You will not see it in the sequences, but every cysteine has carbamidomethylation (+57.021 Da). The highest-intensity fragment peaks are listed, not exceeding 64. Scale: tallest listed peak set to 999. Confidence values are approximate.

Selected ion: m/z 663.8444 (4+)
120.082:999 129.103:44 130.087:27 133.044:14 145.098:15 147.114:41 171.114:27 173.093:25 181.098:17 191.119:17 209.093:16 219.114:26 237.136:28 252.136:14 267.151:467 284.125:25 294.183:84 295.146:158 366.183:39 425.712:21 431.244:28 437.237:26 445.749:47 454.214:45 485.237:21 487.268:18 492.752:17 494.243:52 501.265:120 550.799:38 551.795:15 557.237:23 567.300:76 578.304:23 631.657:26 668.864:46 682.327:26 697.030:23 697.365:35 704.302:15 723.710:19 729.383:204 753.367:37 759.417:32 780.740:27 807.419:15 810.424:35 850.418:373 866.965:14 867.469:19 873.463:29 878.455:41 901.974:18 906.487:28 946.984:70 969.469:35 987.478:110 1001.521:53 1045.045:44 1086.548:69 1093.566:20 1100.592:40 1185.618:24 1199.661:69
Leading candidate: FFATPPVHGSLANQVVHPADLCFK (prob. 99%)
Chemical formula: C123H182N32O32S; Precursor mass error: +6.3 ppm; Intensity explained: 80%; Bonds covered: 16 of 23; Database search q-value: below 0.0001; Protein: Sorbitol dehydrogenase (SDH, Q9FJ95); Taxon: Arabidopsis thaliana
Explained peaks: {"imm F": 120.082, "y1-H2O": 129.103, "y1-NH3": 130.087, "imm C(cam)": 133.044, "internal AT-CO": 145.098, "y1": 147.114, "internal AT": 173.093, "internal FA-CO": 191.119, "internal FA": 219.114, "internal VH": 237.136, "a2": 267.151, "internal PAD": 284.125, "y2": 294.183, "b2": 295.146, "b3": 366.183, "y7²⁺": 425.712, "internal PPVH": 431.244, "y3": 454.214, "y8-H2O²⁺": 485.237, "y8²⁺": 494.243, "y4": 567.300, "y17³⁺": 631.657, "y5": 682.327, "y19³⁺": 697.030, "y19³⁺+i": 697.365, "y20³⁺": 729.383, "y6": 753.367, "y7": 850.418, "y16²⁺": 878.455, "b17²⁺": 901.974, "y17²⁺": 946.984, "y8-H2O": 969.469, "y8": 987.478, "y19²⁺": 1045.045, "y9": 1086.548, "y20²⁺": 1093.566, "y10": 1185.618}

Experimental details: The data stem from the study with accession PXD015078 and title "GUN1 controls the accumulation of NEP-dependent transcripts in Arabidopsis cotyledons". Sample species: Arabidopsis thaliana. Conditions of this sample: strain: Col-0; genotype: wild type; material: seedlings (cotyledons); treatment: lincomycin; time: 6 days after sowing; extract: soluble protein fraction. enzyme=trypsin. The data come from Q Exactive.